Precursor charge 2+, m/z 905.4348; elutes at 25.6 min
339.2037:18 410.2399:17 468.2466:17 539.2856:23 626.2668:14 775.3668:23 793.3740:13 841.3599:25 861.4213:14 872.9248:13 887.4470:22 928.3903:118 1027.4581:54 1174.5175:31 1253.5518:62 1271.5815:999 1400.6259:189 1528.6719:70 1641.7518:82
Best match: APLQEPFVSSQQYC[Carbamidomethyl]R - very high, 99%
Formula: C79H120N22O25S
Backbone bonds with an ion: 9 of 14
Measured neutral mass: 1808.855 Da
Peak labels: 1271.5815 [y10], 1400.6259 [y11], 928.3903 [y7], 1641.7518 [y13], 1528.6719 [y12], 1253.5518 [y10-H2O], 1027.4581 [y8], 1174.5175 [y9], 841.3599 [y6], 539.2856 [b5], 339.2037 [int(PLQ)], 468.2466 [int(PLQE)], 410.2399 [b4], 626.2668 [y4]

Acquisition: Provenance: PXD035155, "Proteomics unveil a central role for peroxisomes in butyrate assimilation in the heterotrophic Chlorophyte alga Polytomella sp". Sample: Polytomella sp. SAG 198.80. Experimental condition: strain: SAG 198.80; material: cells; medium: HAP medium with acetate (1 gC/L); time: exponential growth phase. The protease used was trypsin. Spectra from Q Exactive HF.